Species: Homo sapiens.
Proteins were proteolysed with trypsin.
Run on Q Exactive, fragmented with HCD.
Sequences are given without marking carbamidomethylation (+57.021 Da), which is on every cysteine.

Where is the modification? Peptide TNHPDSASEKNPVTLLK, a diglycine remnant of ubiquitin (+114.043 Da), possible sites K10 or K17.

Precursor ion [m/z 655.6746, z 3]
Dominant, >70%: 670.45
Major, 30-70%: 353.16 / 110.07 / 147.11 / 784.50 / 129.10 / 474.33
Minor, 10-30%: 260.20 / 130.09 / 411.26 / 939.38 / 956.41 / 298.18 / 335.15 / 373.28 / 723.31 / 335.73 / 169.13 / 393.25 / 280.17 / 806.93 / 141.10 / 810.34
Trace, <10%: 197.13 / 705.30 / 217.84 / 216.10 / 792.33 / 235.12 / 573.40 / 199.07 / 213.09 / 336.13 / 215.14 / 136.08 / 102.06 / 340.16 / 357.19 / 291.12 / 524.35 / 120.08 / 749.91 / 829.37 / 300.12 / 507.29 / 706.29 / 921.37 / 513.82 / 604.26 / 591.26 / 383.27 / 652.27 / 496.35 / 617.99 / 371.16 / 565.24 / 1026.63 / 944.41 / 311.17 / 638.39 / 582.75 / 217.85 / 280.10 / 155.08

A fit to y1+ at 147.11, y4+ at 474.33 and y6+ at 670.45 is obtained with K10 and not with K17. The site of modification is K10; the peptide is TNHPDSASEK(gg)NPVTLLK.

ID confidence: 0.99
Labelled peaks:
ion	m/z
imm E	102.06
imm H	110.07
y1-H2O+	129.10
y1-NH3+	130.09
y1+	147.11
int. PV-CO	169.13
int. PV	197.13
b2-NH3+	199.07
int. PD	213.09
int. TL	215.14
b2+	216.10
int. HP	235.12
y2+	260.20
int. PVT-H2O	280.17
int. PVT	298.18
int. PDS	300.12
int. NPV	311.17
b3-H2O+	335.15
y6++	335.73
b3-NH3+	336.13
b3+	353.16
int. K(gg)N	357.19
int. PDSA	371.16
y3+	373.28
int. PVTL	411.26
y4+	474.33
y8++	513.82
int. PVTLL	524.35
b5+	565.24
y5+	573.40
b10-NH3++	582.75
b10++	591.26
b6+	652.27
y6+	670.45
b7-H2O+	705.30
b7-NH3+	706.29
b7+	723.31
y7+	784.50
b8-H2O+	792.33
y14++	806.93
b8+	810.34
b9-H2O+	921.37
b9+	939.38
y8+	1026.63